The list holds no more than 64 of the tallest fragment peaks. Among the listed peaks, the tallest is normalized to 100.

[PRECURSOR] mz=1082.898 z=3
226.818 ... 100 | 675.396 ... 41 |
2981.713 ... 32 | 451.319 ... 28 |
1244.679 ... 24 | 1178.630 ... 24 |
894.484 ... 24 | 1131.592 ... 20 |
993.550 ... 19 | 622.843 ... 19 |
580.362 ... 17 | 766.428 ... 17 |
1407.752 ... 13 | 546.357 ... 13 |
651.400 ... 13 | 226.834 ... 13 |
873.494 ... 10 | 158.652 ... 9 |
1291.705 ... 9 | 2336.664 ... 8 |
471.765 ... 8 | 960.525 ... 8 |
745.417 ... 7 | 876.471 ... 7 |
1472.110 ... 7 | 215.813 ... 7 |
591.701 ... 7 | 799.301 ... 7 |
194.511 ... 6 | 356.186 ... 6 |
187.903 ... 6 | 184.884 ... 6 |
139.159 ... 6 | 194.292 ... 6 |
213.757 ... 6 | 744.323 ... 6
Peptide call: (+304.21)-LQEPTSGNIYFSGQEIGQVQDAEK(+304.21) [almost certain, 99%]
Matched intensity: 51%; Bond coverage: 15 of 23; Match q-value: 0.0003; From protein: Phosphonates import ATP-binding protein PhnC (phnC, Q6MIP7); Location: 57-80; Organism: Bdellovibrio bacteriovorus; Order taken from the database: L1-Q2, P4-T5, G7-N8, F11-E15, G17-Q18
Matched peaks: {"y1": 451.32, "b2": 546.36, "y2": 580.36, "y3": 651.40, "b3": 675.40, "y4": 766.43, "b5": 873.49, "y5-H2O": 876.47, "y5": 894.48, "b6": 960.53, "y6": 993.55, "b8": 1131.59, "y8": 1178.63, "b9": 1244.68, "y9": 1291.71, "b10": 1407.75}

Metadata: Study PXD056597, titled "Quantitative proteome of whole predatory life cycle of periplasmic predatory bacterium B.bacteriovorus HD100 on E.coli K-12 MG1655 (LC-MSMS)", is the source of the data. The sample is from Bdellovibrio bacteriovorus HD100. The sample: strain: HD100 and K-12 MG1655; material: cell pellet; genotype: wild type; medium: Ca/HEPES buffer. Protease: trypsin. The instrument in this experiment was Orbitrap Fusion Lumos.